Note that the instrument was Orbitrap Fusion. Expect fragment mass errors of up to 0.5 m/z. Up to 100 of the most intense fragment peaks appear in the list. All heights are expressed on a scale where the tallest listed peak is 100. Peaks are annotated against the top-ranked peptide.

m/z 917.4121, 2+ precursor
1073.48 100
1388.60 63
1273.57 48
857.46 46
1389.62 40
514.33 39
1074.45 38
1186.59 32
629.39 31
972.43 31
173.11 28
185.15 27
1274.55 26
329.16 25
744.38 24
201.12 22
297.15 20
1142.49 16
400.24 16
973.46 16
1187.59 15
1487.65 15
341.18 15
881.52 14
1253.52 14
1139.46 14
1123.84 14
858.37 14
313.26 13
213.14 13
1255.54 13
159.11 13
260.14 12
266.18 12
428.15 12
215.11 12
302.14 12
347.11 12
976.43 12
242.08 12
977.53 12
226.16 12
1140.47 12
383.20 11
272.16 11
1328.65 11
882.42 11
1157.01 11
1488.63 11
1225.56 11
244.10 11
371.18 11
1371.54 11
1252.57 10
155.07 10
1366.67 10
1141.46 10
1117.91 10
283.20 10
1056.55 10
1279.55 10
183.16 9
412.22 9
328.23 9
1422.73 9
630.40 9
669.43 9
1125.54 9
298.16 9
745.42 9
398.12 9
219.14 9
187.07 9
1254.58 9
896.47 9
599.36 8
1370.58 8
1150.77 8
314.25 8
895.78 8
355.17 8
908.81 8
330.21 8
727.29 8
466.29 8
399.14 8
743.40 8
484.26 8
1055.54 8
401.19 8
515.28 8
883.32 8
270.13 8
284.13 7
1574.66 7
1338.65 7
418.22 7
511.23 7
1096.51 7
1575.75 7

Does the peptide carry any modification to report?
Yes. Modification(s): a heavy SILAC label on R17.

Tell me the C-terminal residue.
Arginine (R)

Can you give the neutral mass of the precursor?
Multiplying (m/z − 1.00728) by 2 gives a neutral mass of 1832.810 Da.

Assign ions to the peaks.
185.15 y1, 242.08 b3-H2O, 260.14 b3, 272.16 y2, 329.16 b4-H2O, 347.11 b4, 383.20 y3-NH3, 400.24 y3, 418.22 a5, 428.15 b5-H2O, 514.33 y4, 515.28 y4+i, 629.39 y5, 630.40 y5+i, 727.29 y6-NH3, 743.40 b8-H2O, 744.38 y6, 745.42 y6+i, 857.46 y7, 858.37 y7+i, 972.43 y8, 973.46 y8+i, 1055.54 y9-H2O, 1073.48 y9, 1074.45 y9+i, 1186.59 y10, 1273.57 y11, 1274.55 y11+i, 1388.60 y12, 1389.62 y12+i, 1487.65 y13, 1488.63 y13+i, 1574.66 y14, 1575.75 y14+i

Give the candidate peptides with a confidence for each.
{"GAMSVDSITDLDDNQSR(+10)": "99%"}

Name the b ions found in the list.
b3 and b4.

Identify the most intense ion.
The peak at m/z 1073.48 is assigned to y9, which represents the last 9 residues (TDLDDNQSR), charge 1+.

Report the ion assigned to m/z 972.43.
m/z 972.43 is labelled y8, which refers to the last 8 residues (DLDDNQSR), charge 1+.

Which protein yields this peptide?
Rho GTPase-activating protein 6 (ARHGAP6, O43182), residues 360 to 376.